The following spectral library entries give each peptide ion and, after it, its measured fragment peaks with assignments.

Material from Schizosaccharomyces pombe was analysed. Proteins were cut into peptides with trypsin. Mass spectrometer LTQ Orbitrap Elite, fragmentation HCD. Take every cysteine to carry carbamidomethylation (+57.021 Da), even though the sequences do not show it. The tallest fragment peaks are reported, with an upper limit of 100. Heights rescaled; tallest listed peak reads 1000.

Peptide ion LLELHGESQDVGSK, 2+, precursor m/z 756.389
- 126.240; 32
- 129.102; 76 = y1-H2O
- 129.118; 34
- 141.089; 36
- 147.112; 97 = y1
- 157.769; 38
- 158.541; 31
- 163.159; 35
- 165.479; 31
- 186.187; 34
- 196.565; 40
- 199.181; 220 = a2
- 208.232; 35
- 216.136; 35 = y2-H2O
- 222.881; 34
- 224.602; 36
- 224.622; 33
- 227.176; 285 = b2
- 231.472; 36
- 234.144; 158 = y2
- 243.134; 41 = int LE
- 249.268; 34
- 251.149; 71 = int LH
- 291.166; 314 = y3
- 311.303; 37
- 356.218; 538 = b3
- 390.235; 478 = y4
- 407.902; 40
- 441.308; 88 = a4
- 469.301; 173 = b4
- 505.259; 106 = y5
- 522.241; 430 = y10^2
- 561.767; 64 = b10^2
- 578.365; 224 = a5
- 578.783; 321 = y11^2
- 597.311; 44
- 606.361; 455 = b5
- 634.295; 94 = y12-H2O^2
- 634.794; 109 = y12-NH3^2
- 643.305; 517 = y12^2
- 663.381; 61 = b6
- 699.849; 268 = y13^2
- 706.893; 79
- 720.352; 207 = y7
- 727.694; 56
- 739.352; 42
- 746.325; 74
- 746.820; 103
- 747.398; 326
- 748.365; 67
- 792.420; 133 = b7
- 849.389; 103 = y8
- 859.945; 85
- 862.778; 59
- 906.417; 1000 = y9
- 995.695; 43
- 1010.009; 60
- 1043.474; 777 = y10
- 1098.061; 40
- 1121.958; 40
- 1122.537; 336 = b10
- 1123.525; 137
- 1156.539; 126
- 1177.739; 45
- 1186.172; 44
- 1221.615; 218 = b11
- 1222.585; 122
- 1261.292; 40
- 1278.610; 114
- 1285.572; 101
- 1343.328; 42
- 1365.643; 122
- 1417.420; 46
Est. probability: 0.99

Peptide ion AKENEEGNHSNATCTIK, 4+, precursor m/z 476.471
- 121.150; 31
- 127.950; 29
- 129.102; 381 = y1-H2O
- 130.049; 77
- 130.086; 62 = y1-NH3
- 132.428; 30
- 133.043; 104 = C(cam) immonium
- 133.939; 31
- 144.126; 29
- 146.546; 32
- 147.113; 189 = y1
- 158.964; 61
- 172.859; 32
- 195.984; 31
- 199.605; 43
- 200.139; 168 = b2
- 208.347; 30
- 208.618; 32
- 216.923; 34
- 239.756; 35
- 241.084; 38
- 260.198; 76 = y2
- 262.086; 61 = int TC
- 272.638; 146
- 286.637; 90 = b5^2
- 287.780; 38
- 305.724; 38
- 309.129; 44 = int GNH
- 311.667; 74 = y5^2
- 328.651; 40
- 329.184; 37 = b3
- 337.162; 83
- 351.159; 66 = b6^2
- 361.244; 170 = y3
- 373.138; 43 = int ENE
- 396.163; 73 = int GNHS
- 418.826; 37
- 426.198; 105 = b4-NH3
- 443.226; 171 = b4
- 446.532; 75
- 463.211; 71
- 463.458; 104
- 467.463; 152
- 467.710; 167
- 471.966; 261 = precursor-H2O^4
- 472.221; 96 = precursor-NH3^4
- 473.196; 38
- 494.851; 42
- 501.239; 61
- 516.257; 173 = y9^2
- 516.751; 92
- 521.275; 540 = y4
- 550.905; 69
- 555.247; 69 = b5-NH3
- 572.267; 274 = b5
- 584.194; 37
- 584.267; 56
- 584.770; 70
- 588.237; 76
- 588.748; 71
- 591.760; 39
- 592.781; 135 = y11-H2O^2
- 593.269; 242 = y11-NH3^2
- 596.755; 67 = b11-H2O^2
- 597.250; 105 = b11-NH3^2
- 599.604; 130
- 601.782; 1000 = y11^2
- 605.270; 144
- 605.614; 185
- 605.756; 378 = b11^2
- 611.277; 219 = y16^3
- 622.319; 261 = y5
- 623.760; 71
- 627.281; 126
- 632.272; 111 = b12-H2O^2
- 632.763; 113 = b12-NH3^2
- 641.275; 224 = b12^2
- 641.873; 39
- 648.783; 55
- 657.299; 322 = y12-H2O^2
- 666.304; 361 = y12^2
- 683.292; 64 = b6-H2O
- 691.802; 67 = b13^2
- 693.357; 100 = y6
- 713.310; 107
- 721.815; 60 = y13-H2O^2
- 722.319; 68 = y13-NH3^2
- 807.402; 96 = y7
- 878.200; 54
- 894.435; 193 = y8
- 1654.930; 54
Est. probability: 0.99

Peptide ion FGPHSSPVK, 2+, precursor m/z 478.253
- 120.081; 191 = F immonium
- 129.102; 215 = y1-H2O
- 130.086; 220 = y1-NH3
- 147.113; 562 = y1
- 166.061; 11
- 175.070; 12 = int SS
- 177.102; 53 = a2
- 196.916; 10
- 200.131; 10
- 204.135; 13
- 205.097; 85 = b2
- 207.123; 23 = y4-NH3^2
- 207.163; 11
- 216.927; 13
- 235.119; 52 = int PH
- 240.113; 11
- 242.223; 13
- 246.181; 52 = y2
- 282.131; 19
- 284.136; 18 = b3-H2O
- 284.356; 11
- 292.141; 13 = int GPH
- 302.147; 10 = b3
- 327.681; 93 = y6^2
- 332.665; 19
- 340.665; 16
- 341.669; 157
- 343.234; 80 = y3
- 346.659; 84 = b7-H2O^2
- 348.784; 13
- 355.666; 112 = b7^2
- 367.201; 65 = y7-H2O^2
- 376.208; 1000 = y7^2
- 387.198; 18
- 391.204; 141
- 395.712; 25 = y8-H2O^2
- 404.680; 16
- 404.719; 633 = y8^2
- 411.213; 86 = a4
- 430.264; 72 = y4
- 439.209; 84 = b4
- 440.207; 13
- 456.903; 13
- 460.243; 33
- 469.248; 155 = precursor-H2O^2
- 489.721; 12
- 517.297; 239 = y5
- 526.242; 86 = b5
- 527.238; 13
- 577.153; 11
- 595.264; 92 = b6-H2O
- 605.302; 49 = int PHSSPV
- 613.273; 164 = b6
- 647.156; 12
- 654.356; 138 = y6
- 662.323; 42
- 667.315; 20
- 692.313; 33 = b7-H2O
- 693.328; 13
- 710.325; 40 = b7
- 751.409; 140 = y7
- 781.395; 71 = a8
- 791.382; 61 = b8-H2O
- 808.432; 128 = y8
- 809.395; 487 = b8
- 827.398; 31
- 868.828; 13
Est. probability: 0.99

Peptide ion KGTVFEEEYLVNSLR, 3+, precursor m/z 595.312
- 120.080; 22 = F immonium
- 120.387; 21
- 129.102; 20
- 129.926; 17
- 130.050; 12
- 132.952; 12
- 136.076; 648 = Y immonium
- 153.881; 10
- 160.902; 10
- 175.119; 46 = y1
- 182.833; 14
- 185.165; 60 = int LV-CO
- 213.159; 36 = int LV
- 249.159; 43 = int YL-CO
- 259.090; 25 = int EE
- 273.784; 12
- 275.834; 10
- 277.155; 48 = int YL
- 286.164; 26 = y5-NH3^2
- 288.204; 19 = y2
- 294.676; 66 = y5^2
- 302.999; 11
- 304.603; 11
- 307.401; 10
- 351.218; 45 = y6^2
- 357.215; 11
- 375.235; 109 = y3
- 386.239; 37 = b4
- 398.211; 12
- 403.346; 11
- 416.941; 11
- 432.750; 33 = y7^2
- 446.723; 22
- 454.919; 13
- 460.723; 47 = b8^2
- 471.270; 21 = y4-H2O
- 472.253; 42 = y4-NH3
- 489.278; 826 = y4
- 500.244; 20
- 519.250; 14
- 519.751; 20
- 528.256; 43
- 533.308; 55 = b5
- 542.255; 32 = b9^2
- 570.340; 13 = y5-H2O
- 571.322; 55 = y5-NH3
- 572.305; 13
- 588.346; 1000 = y5
- 598.799; 19 = b10^2
- 662.352; 105 = b6
- 684.401; 25 = y6-NH3
- 701.432; 459 = y6
- 773.378; 14 = b7-H2O
- 791.394; 182 = b7
- 847.456; 21
- 864.494; 228 = y7
- 892.446; 14 = a8
- 902.429; 44 = b8-H2O
- 920.436; 658 = b8
- 975.531; 18 = y8-H2O
- 993.533; 40 = y8
- 1055.501; 26 = a9
- 1065.495; 64 = b9-H2O
- 1083.499; 596 = b9
- 1087.339; 13
- 1178.579; 14 = b10-H2O
- 1196.585; 270 = b10
- 1409.685; 14 = b12
- 1448.812; 13
- 1601.298; 15
- 1643.916; 14
- 1777.622; 13
Est. probability: 0.99